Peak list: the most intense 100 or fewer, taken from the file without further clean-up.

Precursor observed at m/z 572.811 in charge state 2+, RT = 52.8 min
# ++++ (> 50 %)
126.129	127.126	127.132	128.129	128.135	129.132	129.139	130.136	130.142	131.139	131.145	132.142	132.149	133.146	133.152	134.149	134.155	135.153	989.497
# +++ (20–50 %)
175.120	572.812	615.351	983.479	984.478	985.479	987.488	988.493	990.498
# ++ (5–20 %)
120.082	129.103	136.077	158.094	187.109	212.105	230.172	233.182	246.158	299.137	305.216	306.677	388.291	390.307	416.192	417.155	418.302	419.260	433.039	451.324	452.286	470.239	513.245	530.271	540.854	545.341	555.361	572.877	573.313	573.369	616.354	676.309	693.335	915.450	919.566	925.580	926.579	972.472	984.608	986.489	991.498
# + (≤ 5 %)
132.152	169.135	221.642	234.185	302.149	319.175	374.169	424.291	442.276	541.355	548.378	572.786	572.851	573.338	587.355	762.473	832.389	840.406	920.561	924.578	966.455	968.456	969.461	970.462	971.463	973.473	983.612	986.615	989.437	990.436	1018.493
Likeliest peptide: [TMTpro]-FYPNSGR
Estimated probability: 0.90
Modifications: a TMTpro tag on the N-terminus; Chemical formula: C46[13C]7H78N12[15N]2O14; Theoretical neutral mass: 1143.5997 Da; Intensity explained: 75%; Bond coverage: 4 of 6; Precursor neutral mass: 1143.607 Da; Residues the ladder does not order: P3-N4, S5-G6
Explained peaks: 131.139: reporter | 131.145: reporter | 127.132: reporter | 128.135: reporter | 132.149: reporter | 133.152: reporter | 128.129: reporter | 130.142: reporter | 132.142: reporter | 126.129: reporter | 129.139: reporter | 129.132: reporter | 134.149: reporter | 134.155: reporter | 133.146: reporter | 135.153: reporter | 127.126: reporter | 130.136: reporter | 572.812: parent(2+) | 175.120: y1 | 615.351: b2 | 573.313: parent(2+) M+1 | 305.216: whole tag | 513.245: y5-17 | 136.077: imm Y | 452.286: b1 | 530.271: y5 | 158.094: y1-17 | 676.309: y6-17 | 416.192: y4-17 | 616.354: b2 M+1 | 120.082: imm F | 693.335: y6 | 299.137: internal PNS | 302.149: y3-17 | 587.355: a2 | 132.152: reporter | 319.175: y3 | 424.291: a1

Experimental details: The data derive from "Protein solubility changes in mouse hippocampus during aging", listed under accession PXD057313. Species of origin: Mus musculus. The study examines how protein solubility changes in the mouse hippocampus during aging, profiling soluble and insoluble protein fractions. Samples from different ages and fractions were labelled with 18-plex TMT, pooled, and fractionated by basic pH reverse phase chromatography, so each run holds all conditions. Sample details: run type: fraction series; material: hippocampus; fraction: 1. Protease: trypsin. Fragment spectra were generated by HCD and measured on Orbitrap Exploris 480.